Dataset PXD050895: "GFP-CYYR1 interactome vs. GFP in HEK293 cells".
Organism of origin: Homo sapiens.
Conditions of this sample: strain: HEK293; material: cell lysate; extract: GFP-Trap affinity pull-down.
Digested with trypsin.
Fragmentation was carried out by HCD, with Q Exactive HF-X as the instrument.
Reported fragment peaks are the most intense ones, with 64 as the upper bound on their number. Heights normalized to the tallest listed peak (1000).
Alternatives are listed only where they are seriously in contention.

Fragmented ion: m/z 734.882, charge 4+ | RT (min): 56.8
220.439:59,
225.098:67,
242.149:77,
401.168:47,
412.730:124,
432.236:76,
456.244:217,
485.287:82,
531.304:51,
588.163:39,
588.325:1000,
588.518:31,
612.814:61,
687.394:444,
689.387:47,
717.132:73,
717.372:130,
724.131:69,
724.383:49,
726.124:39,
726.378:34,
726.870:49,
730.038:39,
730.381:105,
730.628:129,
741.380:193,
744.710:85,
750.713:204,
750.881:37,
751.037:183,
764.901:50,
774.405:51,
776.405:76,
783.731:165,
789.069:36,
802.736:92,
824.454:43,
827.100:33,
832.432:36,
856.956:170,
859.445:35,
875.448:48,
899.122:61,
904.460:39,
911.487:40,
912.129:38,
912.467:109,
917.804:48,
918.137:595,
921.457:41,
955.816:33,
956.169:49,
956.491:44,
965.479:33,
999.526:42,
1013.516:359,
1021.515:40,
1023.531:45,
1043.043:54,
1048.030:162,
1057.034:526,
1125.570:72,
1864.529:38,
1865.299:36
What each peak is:
m/z 432.236: y3
m/z 531.304: y4
m/z 588.325: y5
m/z 687.394: y6
m/z 824.454: y7
m/z 412.730: y7++
m/z 911.487: y8
m/z 456.244: y8++
m/z 612.814: y11++
m/z 832.432: y22+++
m/z 875.448: y23+++
m/z 899.122: y24+++
m/z 918.137: y25+++
m/z 955.816: y26+++
m/z 242.149: b3
m/z 856.956: b16++
m/z 1013.516: b19++
m/z 1057.034: b20++
m/z 1125.570: b21++
m/z 750.713: b21+++
m/z 783.731: b22+++
m/z 802.736: b23+++
m/z 859.445: b25+++
m/z 921.457: b26+++
m/z 1048.030: b20-H2O++
m/z 730.381: prec-H2O++++
m/z 730.628: prec-NH3++++
m/z 225.098: internal SH
m/z 401.168: internal SPES
Best match: ALGAEIVRTPTNARFDSPESHVGVAWR (99%)
Formula: C129H202N40O39; Monoisotopic mass: 2935.5053 Da; Intensity explained: 71%; Bonds covered: 14 of 26; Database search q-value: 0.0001; Order not shown by the fragments: I6-D16, S17-E19